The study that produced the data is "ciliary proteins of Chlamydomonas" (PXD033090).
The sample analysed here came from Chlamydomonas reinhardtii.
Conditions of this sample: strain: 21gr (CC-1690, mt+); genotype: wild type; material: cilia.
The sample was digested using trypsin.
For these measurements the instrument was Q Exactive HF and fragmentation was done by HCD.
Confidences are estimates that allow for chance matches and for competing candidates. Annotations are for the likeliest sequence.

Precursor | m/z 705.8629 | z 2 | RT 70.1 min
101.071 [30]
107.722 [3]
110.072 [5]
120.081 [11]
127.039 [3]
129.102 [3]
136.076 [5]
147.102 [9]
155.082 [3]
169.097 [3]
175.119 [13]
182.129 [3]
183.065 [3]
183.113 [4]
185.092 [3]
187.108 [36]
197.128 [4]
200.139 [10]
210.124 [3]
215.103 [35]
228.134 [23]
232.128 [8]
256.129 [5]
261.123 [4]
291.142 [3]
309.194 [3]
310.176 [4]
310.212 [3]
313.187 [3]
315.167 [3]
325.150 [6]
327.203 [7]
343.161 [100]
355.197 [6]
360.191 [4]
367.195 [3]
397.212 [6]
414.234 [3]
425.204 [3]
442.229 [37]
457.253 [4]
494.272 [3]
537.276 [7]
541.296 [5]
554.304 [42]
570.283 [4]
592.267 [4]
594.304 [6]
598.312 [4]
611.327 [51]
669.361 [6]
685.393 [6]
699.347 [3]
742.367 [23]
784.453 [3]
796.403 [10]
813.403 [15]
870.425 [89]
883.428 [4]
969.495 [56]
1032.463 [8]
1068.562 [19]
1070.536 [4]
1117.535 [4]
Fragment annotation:
y1 175.119
y5 457.253
y6 554.304
y7 611.327
y8 742.367
y9 813.403
y10 870.425
y11 969.495
y12 1068.562
b2 215.103
b3 343.161
b4 442.229
b5 541.296
b7 669.361
y6-NH3 537.276
y7-NH3 594.304
b3-H2O 325.150
b4-NH3 425.204
a2 187.108
a3 315.167
a4 414.234
internal GP 155.082
internal VQ-CO 200.139
internal VQ 228.134
internal VQV 327.203
imm(Q) 101.071
First choice: DVQVVGAMGPPGGAR - 99%
Monoisotopic mass: 1409.7085 Da
Precursor mass error: +1.9 ppm
Cleavages seen: 10 of 14
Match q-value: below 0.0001
Measured neutral mass: 1409.711 Da
Order not shown by the fragments: D1-V2, P11-A14